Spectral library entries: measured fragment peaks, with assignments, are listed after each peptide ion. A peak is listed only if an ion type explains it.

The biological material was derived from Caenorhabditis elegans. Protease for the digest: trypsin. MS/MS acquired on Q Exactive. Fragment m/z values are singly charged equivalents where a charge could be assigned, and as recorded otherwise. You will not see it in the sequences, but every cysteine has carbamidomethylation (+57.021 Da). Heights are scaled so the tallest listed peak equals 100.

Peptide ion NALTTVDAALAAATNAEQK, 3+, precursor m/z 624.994
147.113: 17% (y(1)), 158.093: 53% (a(2)), 169.061: 14% (b(2)-NH3), 186.087: 52% (b(2)), 257.161: 11% (y(2)-H2O), 258.145: 14% (y(2)-NH3)
275.172: 20% (y(2)), 281.162: 6% (b(3)-H2O), 282.145: 9% (b(3)-NH3), 287.135: 9% (int ATN), 299.171: 40% (b(3)), 372.188: 4% (y(7)-H2O(2+))
387.186: 4% (y(3)-NH3), 400.221: 11% (b(4)), 404.209: 17% (y(3)), 417.195: 4% (int TTVD), 475.255: 14% (y(4)), 572.267: 3% (y(5)-NH3)
589.293: 28% (y(5)), 673.318: 4% (y(6)-NH3), 687.371: 3% (a(7)), 690.340: 62% (y(6)), 715.365: 9% (b(7)), 744.360: 8% (y(7)-NH3)
761.378: 76% (y(7)), 768.388: 6% (b(8)-H2O), 786.401: 27% (b(8)), 814.409: 8% (y(8)-H2O), 832.414: 100% (y(8)), 839.425: 16% (b(9)-H2O)
840.417: 13% (b(9)-NH3), 857.439: 29% (b(9)), 885.440: 16% (y(9)-H2O), 903.452: 81% (y(9)), 970.523: 11% (b(10)), 1016.534: 15% (y(10))
1087.579: 8% (y(11)), 1273.636: 5% (y(13))
Probability correct: 0.99

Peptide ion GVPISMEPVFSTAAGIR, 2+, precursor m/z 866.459
175.119: 3% (y(1)), 183.149: 29% (int PI-CO), 211.144: 12% (int PI), 254.150: 5% (b(3)), 280.165: 8% (int PIS-H2O), 298.176: 14% (int PIS)
345.225: 2% (y(3)), 348.122: 2% (int SME), 429.218: 2% (int PISM), 487.297: 1% (y(5)), 558.258: 11% (int PISME), 675.380: 3% (y(7))
788.412: 4% (y(15)(2+)), 788.920: 5% (y(15)(2+) iso1), 822.447: 5% (y(8)), 921.515: 2% (y(9)), 1018.568: 100% (y(10)), 1147.612: 20% (y(11))
1278.656: 14% (y(12)), 1365.684: 48% (y(13))
Probability correct: 0.99

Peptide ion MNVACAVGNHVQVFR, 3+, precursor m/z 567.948
175.119: 20% (y(1)), 229.064: 19% (b(2)-NH3), 232.075: 30% (int AC), 246.091: 100% (b(2)), 303.112: 16% (int ACA), 478.755: 10% (y(8)(2+))
528.286: 20% (y(9)(2+)), 549.317: 18% (y(4)), 635.305: 16% (y(11)-NH3(2+)), 643.822: 15% (y(11)(2+)), 648.380: 26% (y(5)), 956.503: 90% (y(8))
1357.674: 54% (y(12))
Probability correct: 0.99

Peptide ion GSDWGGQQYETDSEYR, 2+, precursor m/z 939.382
159.092: 100% (imm(W)), 175.118: 18% (y(1)), 242.077: 14% (b(3)-H2O), 338.181: 22% (y(2)), 485.181: 6% (b(5)-H2O), 503.188: 10% (b(5))
554.255: 34% (y(4)), 669.279: 8% (y(5)), 770.328: 51% (y(6)), 899.372: 37% (y(7)), 1062.432: 78% (y(8)), 1190.490: 74% (y(9))
Probability correct: 0.99